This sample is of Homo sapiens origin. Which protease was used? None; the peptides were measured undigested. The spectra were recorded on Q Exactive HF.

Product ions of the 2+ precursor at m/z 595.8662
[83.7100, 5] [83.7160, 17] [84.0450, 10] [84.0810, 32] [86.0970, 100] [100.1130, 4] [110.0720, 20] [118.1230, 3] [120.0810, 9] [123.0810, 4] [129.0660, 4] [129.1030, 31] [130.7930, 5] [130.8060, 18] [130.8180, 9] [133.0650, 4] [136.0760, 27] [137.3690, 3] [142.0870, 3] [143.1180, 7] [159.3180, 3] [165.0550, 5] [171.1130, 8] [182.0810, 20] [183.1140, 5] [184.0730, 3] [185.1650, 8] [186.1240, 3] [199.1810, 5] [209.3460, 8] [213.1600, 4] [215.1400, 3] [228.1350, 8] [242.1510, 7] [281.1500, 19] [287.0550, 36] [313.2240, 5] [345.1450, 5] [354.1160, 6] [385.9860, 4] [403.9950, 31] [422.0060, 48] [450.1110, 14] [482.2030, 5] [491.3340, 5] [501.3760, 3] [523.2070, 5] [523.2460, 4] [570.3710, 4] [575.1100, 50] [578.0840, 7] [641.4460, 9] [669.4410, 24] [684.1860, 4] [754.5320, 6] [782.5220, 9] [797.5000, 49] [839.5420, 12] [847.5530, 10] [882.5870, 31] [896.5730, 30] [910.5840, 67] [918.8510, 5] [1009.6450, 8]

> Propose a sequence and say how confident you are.
RIKTAVIGAVY
Confidence: firm, 99%
Could also be: nothing close

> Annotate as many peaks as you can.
{"86.0970": "immonium L/I", "910.5840": "b_9", "84.0810": "immonium K-NH3", "882.5870": "a_9", "136.0760": "immonium Y", "669.4410": "b_6", "182.0810": "y_1", "281.1500": "y_2", "839.5420": "b_8", "782.5220": "b_7", "641.4460": "a_6", "228.1350": "int. GAV", "1009.6450": "b_10", "242.1510": "int. IGA", "754.5320": "a_7", "570.3710": "b_5"}

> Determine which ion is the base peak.
m/z 86.0970: immonium L/I, the immonium ion of leucine or isoleucine.

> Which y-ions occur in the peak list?
y1 and y2.